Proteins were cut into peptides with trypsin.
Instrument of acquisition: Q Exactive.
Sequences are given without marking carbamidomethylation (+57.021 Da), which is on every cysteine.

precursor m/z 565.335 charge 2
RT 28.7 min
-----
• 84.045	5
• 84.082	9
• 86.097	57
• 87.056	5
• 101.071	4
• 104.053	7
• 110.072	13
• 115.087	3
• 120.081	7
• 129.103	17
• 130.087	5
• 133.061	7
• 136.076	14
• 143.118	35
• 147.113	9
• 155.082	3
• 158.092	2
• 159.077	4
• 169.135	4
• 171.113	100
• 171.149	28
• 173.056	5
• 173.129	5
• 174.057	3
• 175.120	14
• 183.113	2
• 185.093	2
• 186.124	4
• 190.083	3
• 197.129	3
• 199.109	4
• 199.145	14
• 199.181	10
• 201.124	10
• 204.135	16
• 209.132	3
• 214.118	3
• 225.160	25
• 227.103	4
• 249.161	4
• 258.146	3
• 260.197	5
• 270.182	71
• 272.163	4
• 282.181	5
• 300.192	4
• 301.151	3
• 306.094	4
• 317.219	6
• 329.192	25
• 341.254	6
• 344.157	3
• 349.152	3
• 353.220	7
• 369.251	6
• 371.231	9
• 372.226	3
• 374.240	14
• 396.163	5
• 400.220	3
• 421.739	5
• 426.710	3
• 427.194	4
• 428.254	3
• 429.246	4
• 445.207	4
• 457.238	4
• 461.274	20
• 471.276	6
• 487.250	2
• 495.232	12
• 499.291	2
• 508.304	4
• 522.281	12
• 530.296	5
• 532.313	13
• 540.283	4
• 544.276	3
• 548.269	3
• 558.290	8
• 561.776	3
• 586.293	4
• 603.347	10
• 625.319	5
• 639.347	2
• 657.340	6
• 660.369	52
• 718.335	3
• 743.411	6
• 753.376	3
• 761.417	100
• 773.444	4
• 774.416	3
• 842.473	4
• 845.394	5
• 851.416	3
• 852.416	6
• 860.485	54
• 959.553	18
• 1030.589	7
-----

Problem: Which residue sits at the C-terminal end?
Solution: K (lysine).

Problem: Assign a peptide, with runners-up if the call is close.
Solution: VAVVTGAASGIGK (prob. 99%)

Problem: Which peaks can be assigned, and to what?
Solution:
147.11 y1
204.14 y2
317.22 y3
374.24 y4
461.27 y5
532.31 y6
603.35 y7
660.37 y8
761.42 y9
860.49 y10
959.55 y11
1030.59 y12
171.11 b2
270.18 b3
369.25 b4
129.10 y1-H2O
130.09 y1-NH3
186.12 y2-H2O
300.19 y3-NH3
258.15 y6-NH3²⁺
743.41 y9-H2O
842.47 y10-H2O
421.74 y10-H2O²⁺
471.28 y11-H2O²⁺
143.12 a2
341.25 a4
159.08 internal TG
171.15 internal VV-CO
173.13 internal VT-CO
183.11 internal VT-H2O
199.15 internal VV
201.12 internal VT
301.15 internal TGAA
371.23 internal AVVT
84.08 K-NH3 immonium
86.10 L/I immonium

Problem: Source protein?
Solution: 3-hydroxybutyrate dehydrogenase (WT26_15505, A0A1B4PTG1, Burkholderia cepacia), residues 9 to 21 (shared; other genes: 5).

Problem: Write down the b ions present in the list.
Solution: b2, b3 and b4.

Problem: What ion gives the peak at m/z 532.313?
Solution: m/z 532.313 is y6: the last 6 residues (ASGIGK), charge 1+.